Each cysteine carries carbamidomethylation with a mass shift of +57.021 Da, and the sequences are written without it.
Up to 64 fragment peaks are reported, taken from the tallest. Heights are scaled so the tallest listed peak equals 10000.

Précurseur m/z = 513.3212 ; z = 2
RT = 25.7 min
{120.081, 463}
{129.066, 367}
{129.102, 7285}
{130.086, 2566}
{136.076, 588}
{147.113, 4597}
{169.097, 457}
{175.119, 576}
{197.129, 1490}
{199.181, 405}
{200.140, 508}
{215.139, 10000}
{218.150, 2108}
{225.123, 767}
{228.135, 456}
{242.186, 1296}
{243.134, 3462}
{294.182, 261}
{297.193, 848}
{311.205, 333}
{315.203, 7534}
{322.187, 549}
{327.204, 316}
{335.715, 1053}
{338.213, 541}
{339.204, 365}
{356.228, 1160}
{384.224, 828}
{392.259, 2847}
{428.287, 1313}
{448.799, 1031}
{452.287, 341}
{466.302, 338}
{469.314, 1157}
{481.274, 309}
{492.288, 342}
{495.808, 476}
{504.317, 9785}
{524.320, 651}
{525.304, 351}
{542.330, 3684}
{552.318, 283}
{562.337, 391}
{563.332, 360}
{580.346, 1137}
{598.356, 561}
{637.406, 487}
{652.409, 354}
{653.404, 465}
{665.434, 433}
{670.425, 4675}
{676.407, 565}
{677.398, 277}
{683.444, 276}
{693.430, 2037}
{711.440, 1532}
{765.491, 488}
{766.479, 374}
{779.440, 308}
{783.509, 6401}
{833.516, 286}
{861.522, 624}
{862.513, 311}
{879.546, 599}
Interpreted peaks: y1 +K = 147.113; y2 +A = 218.150; y3 +P = 315.203; y4 +L = 428.287; y5 +N = 542.330; y6 +K = 670.425; y6++ = 335.715; y7 +L = 783.509; y7++ = 392.259; y8++ +I = 448.799; b2 +EI = 243.134; b5 +LKN = 598.356; b6 +L = 711.440; y1-H2O = 129.102; y1-NH3 = 130.086; y2-H2O = 200.140; y3-H2O = 297.193; y5-NH3 = 525.304; y6-NH3 = 653.404; y6-NH3++ = 327.204; y7-NH3 = 766.479; b2-H2O = 225.123; b4-H2O = 466.302; b5-H2O = 580.346; b6-H2O = 693.430; b8-H2O = 861.522; a2 = 215.139; a6 = 683.444; p-H2O++ = 504.317; int(PA) = 169.097; int(NL) = 228.135; int(LK) = 242.186; int(LKN) = 356.228; int(ILKN) = 469.314
Top hit: EILKNLPAK (almost certain, 99%)
Chemical formula: C47H84N12O13 | Calculated monoisotopic mass: 1024.6281 Da | Bond coverage: 8 of 8 | Precursor neutral mass: 1024.628 Da

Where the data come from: Fragmentation method: HCD. The peptides are synthetic standards.